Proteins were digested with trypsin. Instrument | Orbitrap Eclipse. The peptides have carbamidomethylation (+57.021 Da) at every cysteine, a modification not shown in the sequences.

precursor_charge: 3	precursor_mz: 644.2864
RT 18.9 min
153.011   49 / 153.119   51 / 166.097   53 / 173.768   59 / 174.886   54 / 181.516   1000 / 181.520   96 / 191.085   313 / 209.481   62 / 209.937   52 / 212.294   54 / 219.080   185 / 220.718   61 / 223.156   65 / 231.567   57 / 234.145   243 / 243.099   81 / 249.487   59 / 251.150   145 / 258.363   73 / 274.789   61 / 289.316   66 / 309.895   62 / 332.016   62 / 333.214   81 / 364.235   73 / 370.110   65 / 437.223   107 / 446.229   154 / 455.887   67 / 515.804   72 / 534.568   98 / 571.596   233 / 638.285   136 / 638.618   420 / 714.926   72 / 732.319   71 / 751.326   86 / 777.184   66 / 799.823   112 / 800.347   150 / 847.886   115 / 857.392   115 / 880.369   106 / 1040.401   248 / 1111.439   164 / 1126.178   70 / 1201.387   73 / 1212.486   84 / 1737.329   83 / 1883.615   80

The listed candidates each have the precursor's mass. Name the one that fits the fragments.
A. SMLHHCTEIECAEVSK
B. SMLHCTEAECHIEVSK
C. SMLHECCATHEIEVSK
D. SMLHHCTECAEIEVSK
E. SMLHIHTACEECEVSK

E, i.e. SMLHIHTACEECEVSK. Counting the matched b and y ions gives 5 for A, 5 for B, 5 for C, 5 for D and 11 for E.

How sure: very strong, 99%
Identified fragments: 234.145 [y2], 333.214 [y3], 751.326 [y6], 880.369 [y7], 1040.401 [y8], 1111.439 [y9], 1212.486 [y10], 800.347 [y13^2+], 571.596 [y14^3+], 219.080 [b2], 446.229 [b8^2+], 799.823 [b13^2+], 847.886 [y14-H2O^2+], 437.223 [b8-H2O^2+], 191.085 [a2], 638.285 [parent-H2O^3+], 223.156 [internal LH-CO], 251.150 [internal LH], 364.235 [internal LHI]